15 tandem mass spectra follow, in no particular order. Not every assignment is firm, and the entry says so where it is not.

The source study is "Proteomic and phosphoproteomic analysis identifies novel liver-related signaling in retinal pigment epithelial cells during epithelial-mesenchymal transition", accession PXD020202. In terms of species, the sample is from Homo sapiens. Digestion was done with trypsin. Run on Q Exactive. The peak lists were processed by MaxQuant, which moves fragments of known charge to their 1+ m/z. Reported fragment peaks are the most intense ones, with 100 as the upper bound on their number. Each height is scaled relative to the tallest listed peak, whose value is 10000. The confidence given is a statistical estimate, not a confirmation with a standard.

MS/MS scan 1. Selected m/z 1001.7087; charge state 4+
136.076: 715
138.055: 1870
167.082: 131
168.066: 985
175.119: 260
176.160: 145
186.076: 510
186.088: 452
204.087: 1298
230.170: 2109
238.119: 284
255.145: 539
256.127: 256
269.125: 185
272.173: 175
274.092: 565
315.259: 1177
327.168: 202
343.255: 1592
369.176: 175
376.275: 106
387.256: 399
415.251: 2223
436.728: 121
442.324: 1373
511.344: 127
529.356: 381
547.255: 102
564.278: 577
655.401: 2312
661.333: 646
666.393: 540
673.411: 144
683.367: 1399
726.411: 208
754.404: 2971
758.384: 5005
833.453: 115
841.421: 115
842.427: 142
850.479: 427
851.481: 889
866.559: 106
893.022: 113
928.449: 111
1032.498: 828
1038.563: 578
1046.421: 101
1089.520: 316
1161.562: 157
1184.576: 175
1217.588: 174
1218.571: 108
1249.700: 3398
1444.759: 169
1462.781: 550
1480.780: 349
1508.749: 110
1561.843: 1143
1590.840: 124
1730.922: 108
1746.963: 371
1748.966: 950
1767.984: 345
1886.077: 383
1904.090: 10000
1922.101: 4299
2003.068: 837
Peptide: [TMT6plex]-GQPGNAYDGAGQPSAAYLSMSQGAVANANST[Phospho]PPPYER (75%) or [TMT6plex]-GQPGNAYDGAGQPSAAYLSMSQGAVANANS[Phospho]TPPPYER (10%)
Assigned peaks for the leading candidate: immonium Y = 136.076, y1 = 175.119, int GAG = 186.088, whole tag = 230.170, int PSA-H2O = 238.119, int PSA = 256.127, int PGN = 269.125, int PSAA = 327.168, a2 = 387.256, b2 = 415.251, y4-NH3 = 547.255, y4 = 564.278, y5 = 661.333, b5 = 683.367, a6 = 726.411, b6 = 754.404, y6 = 758.384, y7-H3PO4 = 841.421, y8-H3PO4 = 928.449, b8 = 1032.498, b9 = 1089.520, b11 = 1217.588

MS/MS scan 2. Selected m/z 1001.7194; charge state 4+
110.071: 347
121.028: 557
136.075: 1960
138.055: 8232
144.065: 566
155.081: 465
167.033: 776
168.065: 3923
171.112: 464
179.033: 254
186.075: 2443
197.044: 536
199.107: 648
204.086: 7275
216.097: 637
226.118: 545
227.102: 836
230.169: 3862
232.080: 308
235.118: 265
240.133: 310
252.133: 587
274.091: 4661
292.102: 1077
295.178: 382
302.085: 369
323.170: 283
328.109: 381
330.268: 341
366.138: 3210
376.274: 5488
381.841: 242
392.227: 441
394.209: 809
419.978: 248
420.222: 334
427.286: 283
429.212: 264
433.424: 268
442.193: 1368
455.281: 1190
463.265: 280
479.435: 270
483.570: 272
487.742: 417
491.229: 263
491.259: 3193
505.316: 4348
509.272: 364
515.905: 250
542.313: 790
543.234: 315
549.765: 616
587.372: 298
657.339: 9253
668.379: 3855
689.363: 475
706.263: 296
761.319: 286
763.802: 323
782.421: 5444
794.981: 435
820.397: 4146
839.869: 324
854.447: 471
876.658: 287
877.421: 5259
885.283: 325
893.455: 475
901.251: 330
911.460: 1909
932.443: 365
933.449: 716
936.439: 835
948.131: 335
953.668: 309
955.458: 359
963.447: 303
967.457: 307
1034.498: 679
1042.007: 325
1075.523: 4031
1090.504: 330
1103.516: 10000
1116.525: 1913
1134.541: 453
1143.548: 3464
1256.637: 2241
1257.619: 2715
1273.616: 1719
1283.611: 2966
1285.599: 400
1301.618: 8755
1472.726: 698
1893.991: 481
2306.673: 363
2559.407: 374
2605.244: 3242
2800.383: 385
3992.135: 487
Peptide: [TMT6plex]-GPASDYGPEPTPPGPAAPAGTDTTSQLS[Phospho]YENYEK[TMT6plex] (90%)
Mass error: +0.8 ppm
Assigned peaks: immonium Y = 136.075, int GP = 155.081, int PT-CO = 171.112, int PT = 199.107, int SQ = 216.097, int GPA = 226.118, int PE = 227.102, whole tag = 230.169, int PAA = 240.133, int PPG = 252.133, int PGPA = 323.170, y1 = 376.274, int PGPAA = 394.209, int PPGPA = 420.222, a3 = 427.286, int PAGTD = 442.193, b3 = 455.281, int PPGPAA = 491.259, y2 = 505.316, b4 = 542.313, b5 = 657.339, y3 = 668.379, y4 = 782.421, b6 = 820.397, b7 = 877.421, y5-H2O = 893.455, y5 = 911.460, a9 = 1075.523, b9 = 1103.516, y7-H3PO4 = 1143.548, y8-H3PO4 = 1256.637, a11 = 1273.616, b11-H2O = 1283.611, b11 = 1301.618, y23-H3PO4 = 2605.244

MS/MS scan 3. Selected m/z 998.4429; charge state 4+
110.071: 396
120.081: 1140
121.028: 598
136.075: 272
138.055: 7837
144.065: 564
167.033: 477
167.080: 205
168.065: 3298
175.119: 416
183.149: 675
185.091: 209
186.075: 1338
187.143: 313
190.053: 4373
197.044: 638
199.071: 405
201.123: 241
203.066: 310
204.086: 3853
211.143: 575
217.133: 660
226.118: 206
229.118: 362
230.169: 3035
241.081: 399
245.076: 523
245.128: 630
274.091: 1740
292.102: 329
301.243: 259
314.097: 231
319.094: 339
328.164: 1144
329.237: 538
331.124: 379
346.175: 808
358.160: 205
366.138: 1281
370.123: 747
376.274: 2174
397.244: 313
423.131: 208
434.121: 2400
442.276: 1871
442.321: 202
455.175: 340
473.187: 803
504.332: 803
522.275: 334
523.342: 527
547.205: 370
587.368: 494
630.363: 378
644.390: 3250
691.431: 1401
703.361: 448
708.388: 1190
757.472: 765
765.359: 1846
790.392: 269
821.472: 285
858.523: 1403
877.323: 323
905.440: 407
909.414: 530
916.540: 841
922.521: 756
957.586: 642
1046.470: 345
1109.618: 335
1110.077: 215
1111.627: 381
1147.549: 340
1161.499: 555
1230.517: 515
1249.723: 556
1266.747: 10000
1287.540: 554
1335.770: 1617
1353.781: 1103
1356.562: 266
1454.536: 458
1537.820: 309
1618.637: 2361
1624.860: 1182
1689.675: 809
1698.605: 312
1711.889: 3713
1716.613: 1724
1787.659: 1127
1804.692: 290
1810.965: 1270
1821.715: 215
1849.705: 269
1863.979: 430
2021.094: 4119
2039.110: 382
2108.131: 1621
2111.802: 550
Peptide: [TMT6plex]-YEQDSGHDS[Phospho]GSEDAC[Carbamidomethyl]FDSSQPFTLVTIGM[Oxidation]QK[TMT6plex] (80%) or [TMT6plex]-YEQDSGHDSGS[Phospho]EDAC[Carbamidomethyl]FDSSQPFTLVTIGM[Oxidation]QK[TMT6plex] (15%)
Assigned peaks for the leading candidate: immonium H = 110.071, immonium F = 120.081, immonium Y = 136.075, whole tag = 230.169, y1 = 376.274, y2 = 504.332, b2 = 522.275, y3-CH4SO = 587.368, y4-CH4SO = 644.390, y4 = 708.388, y5-CH4SO = 757.472, b4 = 765.359, y5 = 821.472, y6-CH4SO = 858.523, b6 = 909.414, y6 = 922.521, y7-CH4SO = 957.586, b7 = 1046.470, b8 = 1161.499, b9-H3PO4 = 1230.517, b10-H3PO4 = 1287.540, b11-H2O = 1454.536, b13-H3PO4 = 1618.637, b14-H3PO4 = 1689.675, b13-H2O = 1698.605, b13 = 1716.613, b14 = 1787.659, b15-H3PO4 = 1849.705, b17-H3PO4 = 2111.802

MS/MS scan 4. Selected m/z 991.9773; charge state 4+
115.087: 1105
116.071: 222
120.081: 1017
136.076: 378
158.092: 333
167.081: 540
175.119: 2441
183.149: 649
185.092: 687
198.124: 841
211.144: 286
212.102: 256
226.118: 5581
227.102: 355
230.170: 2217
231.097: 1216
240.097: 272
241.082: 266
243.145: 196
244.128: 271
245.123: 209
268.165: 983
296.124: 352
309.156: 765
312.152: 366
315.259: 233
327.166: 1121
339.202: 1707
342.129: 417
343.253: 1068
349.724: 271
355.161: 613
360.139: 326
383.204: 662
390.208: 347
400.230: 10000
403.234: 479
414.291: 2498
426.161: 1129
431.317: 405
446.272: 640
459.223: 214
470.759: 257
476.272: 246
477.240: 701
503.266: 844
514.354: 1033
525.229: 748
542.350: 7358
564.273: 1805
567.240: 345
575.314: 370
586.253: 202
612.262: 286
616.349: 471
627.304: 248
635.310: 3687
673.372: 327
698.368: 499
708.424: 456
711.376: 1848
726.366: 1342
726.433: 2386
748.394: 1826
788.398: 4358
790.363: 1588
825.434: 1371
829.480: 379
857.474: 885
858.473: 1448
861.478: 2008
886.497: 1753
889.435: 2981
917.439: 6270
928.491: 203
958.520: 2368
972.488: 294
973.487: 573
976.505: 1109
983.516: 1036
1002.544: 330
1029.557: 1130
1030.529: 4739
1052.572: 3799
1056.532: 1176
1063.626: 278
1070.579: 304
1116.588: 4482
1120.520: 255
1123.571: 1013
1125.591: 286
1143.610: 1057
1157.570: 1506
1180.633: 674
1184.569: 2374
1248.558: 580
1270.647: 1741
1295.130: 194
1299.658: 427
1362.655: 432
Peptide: [TMT6plex]-EGSLGDELLPLGYSEPEQQEGASAGAPS[Phospho]PTLELASR (90%)
Mass error: -0.7 ppm
Assigned peaks: immonium Y = 136.076, y1-NH3 = 158.092, y1 = 175.119, int GAP = 226.118, whole tag = 230.170, y2-NH3 = 245.123, int PLG = 268.165, int PEQ = 355.161, y4 = 446.272, b3 = 503.266, y5 = 575.314, int PEQQE = 612.262, b4 = 616.349, b5 = 673.372, b6 = 788.398, y8 = 886.497, b7 = 917.439, b8 = 1030.529, y10-H3PO4 = 1052.572, b9-H2O = 1125.591, b9 = 1143.610, y12-H3PO4 = 1180.633, y27-H3PO4^2+ = 1362.655

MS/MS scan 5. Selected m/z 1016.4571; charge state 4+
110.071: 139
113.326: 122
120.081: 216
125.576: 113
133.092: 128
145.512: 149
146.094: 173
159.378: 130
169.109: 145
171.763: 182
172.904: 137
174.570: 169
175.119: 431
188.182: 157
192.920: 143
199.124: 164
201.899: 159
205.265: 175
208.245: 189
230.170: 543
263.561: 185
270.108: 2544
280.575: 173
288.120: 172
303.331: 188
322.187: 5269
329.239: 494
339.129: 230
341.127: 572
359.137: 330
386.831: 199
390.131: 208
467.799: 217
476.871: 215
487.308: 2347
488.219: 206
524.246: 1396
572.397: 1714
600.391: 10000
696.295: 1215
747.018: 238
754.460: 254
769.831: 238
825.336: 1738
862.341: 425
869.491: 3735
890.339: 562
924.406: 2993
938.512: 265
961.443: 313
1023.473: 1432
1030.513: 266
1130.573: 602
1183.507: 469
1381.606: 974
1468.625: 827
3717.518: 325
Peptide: no peptide assigned

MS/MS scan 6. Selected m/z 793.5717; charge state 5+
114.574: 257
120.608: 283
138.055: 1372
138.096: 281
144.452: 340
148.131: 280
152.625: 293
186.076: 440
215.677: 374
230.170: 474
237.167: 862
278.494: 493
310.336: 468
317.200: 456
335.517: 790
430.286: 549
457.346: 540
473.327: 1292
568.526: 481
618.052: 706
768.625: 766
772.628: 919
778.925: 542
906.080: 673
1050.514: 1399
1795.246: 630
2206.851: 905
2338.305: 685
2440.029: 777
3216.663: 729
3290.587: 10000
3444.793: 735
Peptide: unidentified

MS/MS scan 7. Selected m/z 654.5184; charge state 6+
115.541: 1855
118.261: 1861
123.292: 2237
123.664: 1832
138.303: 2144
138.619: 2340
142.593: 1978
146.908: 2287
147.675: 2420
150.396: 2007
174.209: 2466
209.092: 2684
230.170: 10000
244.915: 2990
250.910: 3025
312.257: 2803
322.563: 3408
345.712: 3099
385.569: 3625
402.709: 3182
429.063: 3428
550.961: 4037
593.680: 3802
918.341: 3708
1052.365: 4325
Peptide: no reliable match

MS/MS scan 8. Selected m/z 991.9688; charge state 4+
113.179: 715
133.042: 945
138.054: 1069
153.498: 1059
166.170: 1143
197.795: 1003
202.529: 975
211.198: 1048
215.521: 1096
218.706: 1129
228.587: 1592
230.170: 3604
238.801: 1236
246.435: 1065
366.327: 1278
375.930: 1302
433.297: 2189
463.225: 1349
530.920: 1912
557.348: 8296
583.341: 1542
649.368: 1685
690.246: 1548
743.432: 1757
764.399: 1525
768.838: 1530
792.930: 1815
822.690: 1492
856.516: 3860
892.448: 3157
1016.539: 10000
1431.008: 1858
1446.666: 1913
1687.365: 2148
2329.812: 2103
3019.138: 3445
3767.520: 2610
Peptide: [TMT6plex]-DLVWLC[Carbamidomethyl]PQC[Carbamidomethyl]TEAVC[Carbamidomethyl]QALPGC[Carbamidomethyl]EENIQDSEGK[TMT6plex] (90%)
Mass error: -1.4 ppm | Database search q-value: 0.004
Assigned peaks: immonium C(cam) = 133.042, whole tag = 230.170, y2 = 433.297, b3 = 557.348, y4 = 649.368, b4 = 743.432, y5 = 764.399, b5 = 856.516, y6 = 892.448, b6 = 1016.539

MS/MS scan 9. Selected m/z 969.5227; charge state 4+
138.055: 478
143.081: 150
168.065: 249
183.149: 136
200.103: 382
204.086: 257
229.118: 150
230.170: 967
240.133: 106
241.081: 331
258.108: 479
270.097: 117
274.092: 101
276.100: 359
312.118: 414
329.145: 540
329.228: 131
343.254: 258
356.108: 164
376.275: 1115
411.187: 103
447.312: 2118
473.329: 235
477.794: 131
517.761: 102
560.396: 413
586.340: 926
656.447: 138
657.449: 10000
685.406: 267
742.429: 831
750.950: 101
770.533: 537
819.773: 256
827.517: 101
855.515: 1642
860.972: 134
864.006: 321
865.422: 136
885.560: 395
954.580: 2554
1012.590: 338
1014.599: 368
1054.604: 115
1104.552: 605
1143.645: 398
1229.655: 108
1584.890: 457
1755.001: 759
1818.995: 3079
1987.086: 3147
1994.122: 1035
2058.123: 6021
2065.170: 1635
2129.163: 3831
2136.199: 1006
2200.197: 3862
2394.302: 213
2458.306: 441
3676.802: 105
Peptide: no confident match

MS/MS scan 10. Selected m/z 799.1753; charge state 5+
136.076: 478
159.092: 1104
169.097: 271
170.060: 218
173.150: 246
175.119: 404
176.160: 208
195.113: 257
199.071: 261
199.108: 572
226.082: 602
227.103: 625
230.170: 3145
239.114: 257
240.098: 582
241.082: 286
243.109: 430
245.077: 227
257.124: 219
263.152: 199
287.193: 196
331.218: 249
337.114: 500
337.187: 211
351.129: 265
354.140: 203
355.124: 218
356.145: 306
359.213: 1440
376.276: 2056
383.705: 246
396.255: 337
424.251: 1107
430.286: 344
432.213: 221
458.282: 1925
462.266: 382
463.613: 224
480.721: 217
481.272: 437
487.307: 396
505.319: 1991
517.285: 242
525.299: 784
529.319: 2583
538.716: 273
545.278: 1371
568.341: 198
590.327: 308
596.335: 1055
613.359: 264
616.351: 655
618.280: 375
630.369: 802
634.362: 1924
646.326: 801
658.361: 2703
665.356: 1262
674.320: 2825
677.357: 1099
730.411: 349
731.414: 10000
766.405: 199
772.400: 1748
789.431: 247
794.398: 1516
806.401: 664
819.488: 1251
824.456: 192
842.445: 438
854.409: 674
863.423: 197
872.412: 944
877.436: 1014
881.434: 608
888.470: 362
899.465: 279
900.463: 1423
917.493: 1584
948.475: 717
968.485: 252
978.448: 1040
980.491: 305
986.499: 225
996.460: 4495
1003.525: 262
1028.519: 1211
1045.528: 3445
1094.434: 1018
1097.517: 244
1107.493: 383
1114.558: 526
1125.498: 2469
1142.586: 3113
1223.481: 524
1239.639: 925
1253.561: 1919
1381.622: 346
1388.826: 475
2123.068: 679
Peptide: [TMT6plex]-EVAENQQNQSSDPEEEK[TMT6plex]GS[Phospho]QPPPAAESQSSLR (40%) or [TMT6plex]-EVAENQQNQSS[Phospho]DPEEEK[TMT6plex]GSQPPPAAESQSSLR (30%) or [TMT6plex]-EVAENQQNQS[Phospho]SDPEEEK[TMT6plex]GSQPPPAAESQSSLR (25%)
Assigned peaks for the leading candidate: y1 = 175.119, whole tag = 230.170, a1 = 331.218, int PPAA = 337.187, int PEE = 356.145, b1 = 359.213, a2 = 430.286, b2 = 458.282, y4 = 462.266, b3 = 529.319, y5 = 590.327, int EEK[TMT6plex] = 616.351, a4 = 630.369, b4 = 658.361, y6 = 677.357, b5 = 772.400, y7 = 806.401, int PEEEK[TMT6plex] = 842.445, y8 = 877.436, int PEEEK[TMT6plex]G = 899.465, b6 = 900.463, y9 = 948.475, b7 = 1028.519, y10 = 1045.528, y12 = 1239.639

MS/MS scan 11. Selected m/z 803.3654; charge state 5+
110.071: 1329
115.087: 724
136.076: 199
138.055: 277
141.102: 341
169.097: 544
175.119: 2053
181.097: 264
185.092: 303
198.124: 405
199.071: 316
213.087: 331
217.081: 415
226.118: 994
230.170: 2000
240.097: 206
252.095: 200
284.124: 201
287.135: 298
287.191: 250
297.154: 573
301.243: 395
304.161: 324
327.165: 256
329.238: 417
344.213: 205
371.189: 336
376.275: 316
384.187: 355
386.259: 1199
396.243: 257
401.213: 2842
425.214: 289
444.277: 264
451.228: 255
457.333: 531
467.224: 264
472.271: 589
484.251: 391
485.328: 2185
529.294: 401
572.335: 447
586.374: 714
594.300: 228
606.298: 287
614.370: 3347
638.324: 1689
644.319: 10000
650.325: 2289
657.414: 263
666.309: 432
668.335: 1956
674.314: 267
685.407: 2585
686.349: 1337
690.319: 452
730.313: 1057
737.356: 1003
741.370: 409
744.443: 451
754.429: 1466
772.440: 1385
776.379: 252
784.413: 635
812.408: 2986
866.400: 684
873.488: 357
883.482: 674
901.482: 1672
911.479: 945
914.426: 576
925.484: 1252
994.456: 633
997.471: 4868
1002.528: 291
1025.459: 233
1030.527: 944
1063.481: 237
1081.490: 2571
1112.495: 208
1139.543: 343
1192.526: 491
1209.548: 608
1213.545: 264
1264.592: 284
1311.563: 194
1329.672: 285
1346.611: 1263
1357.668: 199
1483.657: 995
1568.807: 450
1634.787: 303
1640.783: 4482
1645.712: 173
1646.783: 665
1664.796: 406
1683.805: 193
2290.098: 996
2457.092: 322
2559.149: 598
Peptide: [TMT6plex]-VGVEASEET[Phospho]PQTSSSSARPGTPSDHQSQEASQFER (30%) or [TMT6plex]-VGVEASEETPQTSSSSARPGT[Phospho]PSDHQSQEASQFER (20%) or [TMT6plex]-VGVEASEETPQTS[Phospho]SSSARPGTPSDHQSQEASQFER (10%) or [TMT6plex]-VGVEASEETPQTSSSS[Phospho]ARPGTPSDHQSQEASQFER (10%)
Assigned peaks for the leading candidate: immonium H = 110.071, y1 = 175.119, y3^2+ = 226.118, whole tag = 230.170, y2-NH3 = 287.135, a1 = 301.243, y2 = 304.161, int PQT = 327.165, b1 = 329.238, b2 = 386.259, y3 = 451.228, a3 = 457.333, b3 = 485.328, a4 = 586.374, b4 = 614.370, a5 = 657.414, b5 = 685.407, y6 = 737.356, a6 = 744.443, b6-H2O = 754.429, b6 = 772.440, y7 = 866.400, a7 = 873.488, b7 = 901.482, y8 = 994.456, a8 = 1002.528, b8 = 1030.527, y9-H2O = 1063.481, y9 = 1081.490, y10-NH3 = 1192.526, y10 = 1209.548, y11 = 1346.611, y14 = 1645.712, y24-H2O = 2559.149

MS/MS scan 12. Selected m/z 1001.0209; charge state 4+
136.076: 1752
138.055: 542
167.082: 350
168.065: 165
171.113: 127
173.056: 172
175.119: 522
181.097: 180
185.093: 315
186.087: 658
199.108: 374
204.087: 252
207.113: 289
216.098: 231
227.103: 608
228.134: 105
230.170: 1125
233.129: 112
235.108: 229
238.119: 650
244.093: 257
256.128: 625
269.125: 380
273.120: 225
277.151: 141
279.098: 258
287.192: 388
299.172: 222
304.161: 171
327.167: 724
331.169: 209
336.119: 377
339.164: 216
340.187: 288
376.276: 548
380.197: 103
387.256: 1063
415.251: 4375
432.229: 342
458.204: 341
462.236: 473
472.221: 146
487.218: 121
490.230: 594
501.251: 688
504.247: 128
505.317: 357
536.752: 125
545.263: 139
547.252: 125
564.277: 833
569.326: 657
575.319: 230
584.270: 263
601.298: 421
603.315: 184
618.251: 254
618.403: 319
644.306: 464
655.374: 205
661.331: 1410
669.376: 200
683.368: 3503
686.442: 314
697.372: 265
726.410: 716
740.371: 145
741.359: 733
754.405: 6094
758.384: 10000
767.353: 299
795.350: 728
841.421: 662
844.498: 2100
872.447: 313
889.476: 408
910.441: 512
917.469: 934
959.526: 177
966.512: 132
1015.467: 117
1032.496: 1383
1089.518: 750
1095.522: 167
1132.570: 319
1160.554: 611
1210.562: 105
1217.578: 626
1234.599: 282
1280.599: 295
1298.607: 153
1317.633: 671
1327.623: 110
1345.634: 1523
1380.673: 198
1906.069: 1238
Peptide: [TMT6plex]-SDS[Phospho]PVPTAPTSGGPK[TMT6plex]PSTASAVPELATDPELEK[TMT6plex] (90%)
Mass error: +0.2 ppm | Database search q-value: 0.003
Assigned peaks: whole tag = 230.170, y1 = 376.276, b2 = 432.229, b3-H3PO4 = 501.251, y2 = 505.317, y3 = 618.403, b5-H3PO4 = 697.372, a5 = 767.353, b5 = 795.350, y5 = 844.498, y6 = 959.526, b8-H3PO4 = 966.512

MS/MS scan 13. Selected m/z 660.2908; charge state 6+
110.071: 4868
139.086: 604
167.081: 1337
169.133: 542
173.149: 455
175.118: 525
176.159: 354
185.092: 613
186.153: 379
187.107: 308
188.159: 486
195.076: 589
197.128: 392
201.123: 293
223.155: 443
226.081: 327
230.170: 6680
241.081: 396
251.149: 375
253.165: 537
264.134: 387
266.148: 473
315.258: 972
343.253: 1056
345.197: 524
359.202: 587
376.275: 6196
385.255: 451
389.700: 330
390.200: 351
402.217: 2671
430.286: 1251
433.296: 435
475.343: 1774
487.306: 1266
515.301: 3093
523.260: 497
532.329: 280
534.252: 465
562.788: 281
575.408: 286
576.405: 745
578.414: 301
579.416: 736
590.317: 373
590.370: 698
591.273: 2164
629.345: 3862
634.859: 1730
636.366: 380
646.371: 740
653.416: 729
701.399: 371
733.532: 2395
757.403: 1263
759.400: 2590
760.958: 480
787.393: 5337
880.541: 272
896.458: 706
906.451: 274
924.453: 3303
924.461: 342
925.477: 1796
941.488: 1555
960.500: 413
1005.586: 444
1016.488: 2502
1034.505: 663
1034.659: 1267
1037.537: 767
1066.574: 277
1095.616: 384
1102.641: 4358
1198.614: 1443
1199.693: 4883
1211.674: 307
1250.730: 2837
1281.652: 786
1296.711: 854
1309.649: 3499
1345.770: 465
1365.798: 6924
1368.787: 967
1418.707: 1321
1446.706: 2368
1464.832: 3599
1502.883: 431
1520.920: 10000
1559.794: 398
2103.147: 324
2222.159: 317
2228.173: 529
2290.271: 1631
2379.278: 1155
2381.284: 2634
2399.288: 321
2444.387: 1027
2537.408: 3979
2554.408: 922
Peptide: unknown

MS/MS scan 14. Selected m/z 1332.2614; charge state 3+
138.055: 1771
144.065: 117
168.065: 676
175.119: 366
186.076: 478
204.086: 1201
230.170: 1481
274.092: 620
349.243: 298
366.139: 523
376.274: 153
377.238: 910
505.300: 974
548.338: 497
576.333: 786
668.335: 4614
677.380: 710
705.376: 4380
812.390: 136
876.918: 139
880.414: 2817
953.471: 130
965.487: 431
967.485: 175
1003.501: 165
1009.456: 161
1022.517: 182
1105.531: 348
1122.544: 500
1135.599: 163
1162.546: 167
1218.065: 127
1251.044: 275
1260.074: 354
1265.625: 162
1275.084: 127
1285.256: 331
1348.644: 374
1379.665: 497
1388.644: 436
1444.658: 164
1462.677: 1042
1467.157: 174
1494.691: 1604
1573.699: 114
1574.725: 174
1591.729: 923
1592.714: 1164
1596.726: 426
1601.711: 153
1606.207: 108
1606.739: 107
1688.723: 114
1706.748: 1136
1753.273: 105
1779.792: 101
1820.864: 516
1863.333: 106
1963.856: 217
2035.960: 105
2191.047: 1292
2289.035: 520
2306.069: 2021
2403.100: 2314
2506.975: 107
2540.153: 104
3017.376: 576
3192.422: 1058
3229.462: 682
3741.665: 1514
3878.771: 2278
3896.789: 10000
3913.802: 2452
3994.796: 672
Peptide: [TMT6plex]-FQAEPYGLEDDTRS[Phospho]LAADDEGGPELEPDYGTATR (75%) or [TMT6plex]-FQAEPYGLEDDT[Phospho]RSLAADDEGGPELEPDYGTATR (25%)
Assigned peaks for the leading candidate: y1 = 175.119, whole tag = 230.170, a1 = 349.243, b1 = 377.238, b2 = 505.300, a3 = 548.338, b3 = 576.333, y6 = 668.335, a4 = 677.380, b4 = 705.376, y8 = 880.414, b6 = 965.487, b15-H3PO4^2+ = 967.485, y9 = 1009.456, b7 = 1022.517, y10 = 1122.544, b8 = 1135.599, b20-H3PO4^2+ = 1218.065, y23^2+ = 1251.044, b22-H3PO4^2+ = 1275.084, y12 = 1348.644, b10 = 1379.665, y14-H2O = 1444.658, y14 = 1462.677, b11 = 1494.691, y15-H2O = 1573.699, y15 = 1591.729, y30-H3PO4^2+ = 1596.726, y16-H2O = 1688.723, y16 = 1706.748, b14-H3PO4 = 1820.864, y19 = 1963.856, b18-H3PO4 = 2191.047, b18 = 2289.035, b19-H3PO4 = 2306.069, y23-H3PO4 = 2403.100, b26-H3PO4 = 3017.376, y30-H3PO4 = 3192.422, b28-H3PO4 = 3229.462

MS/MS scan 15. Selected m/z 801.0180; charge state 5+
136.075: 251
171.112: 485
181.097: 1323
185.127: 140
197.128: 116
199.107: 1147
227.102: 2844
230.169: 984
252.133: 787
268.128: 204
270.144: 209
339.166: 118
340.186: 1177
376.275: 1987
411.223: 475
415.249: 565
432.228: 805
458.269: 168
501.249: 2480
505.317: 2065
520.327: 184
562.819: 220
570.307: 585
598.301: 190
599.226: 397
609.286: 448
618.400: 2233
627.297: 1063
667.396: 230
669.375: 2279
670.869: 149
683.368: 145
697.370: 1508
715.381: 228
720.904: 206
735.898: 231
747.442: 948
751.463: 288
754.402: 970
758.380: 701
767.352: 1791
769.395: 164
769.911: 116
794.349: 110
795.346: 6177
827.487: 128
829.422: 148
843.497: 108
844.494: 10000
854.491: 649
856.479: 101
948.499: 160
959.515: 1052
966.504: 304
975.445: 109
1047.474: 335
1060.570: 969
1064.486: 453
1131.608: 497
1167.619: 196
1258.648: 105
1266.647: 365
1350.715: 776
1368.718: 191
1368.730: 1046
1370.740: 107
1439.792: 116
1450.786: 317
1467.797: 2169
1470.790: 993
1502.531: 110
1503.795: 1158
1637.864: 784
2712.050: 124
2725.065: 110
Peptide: [TMT6plex]-SDS[Phospho]PVPTAPTSGGPK[TMT6plex]PSTASAVPELATDPELEK[TMT6plex] (90%)
Mass error: -0.1 ppm | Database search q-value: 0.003
Assigned peaks: int AV = 171.112, int PT-H2O = 181.097, int LA = 185.127, int PV = 197.128, int PT = 199.107, int PE = 227.102, whole tag = 230.169, int PTA-H2O = 252.133, int PTA = 270.144, int PEL = 340.186, y1 = 376.275, int PELA = 411.223, b2 = 432.228, b3-H3PO4 = 501.249, y2 = 505.317, b4-H3PO4 = 598.301, b3 = 599.226, y3 = 618.400, int PELATD = 627.297, b5-H3PO4 = 697.370, y11^2+ = 735.898, y4 = 747.442, a5 = 767.352, b5 = 795.346, y5 = 844.494, y6 = 959.515, b8-H3PO4 = 966.504, b7-H2O = 975.445, y7 = 1060.570, b8 = 1064.486, y8 = 1131.608, b21-H3PO4^2+ = 1167.619, y11 = 1470.790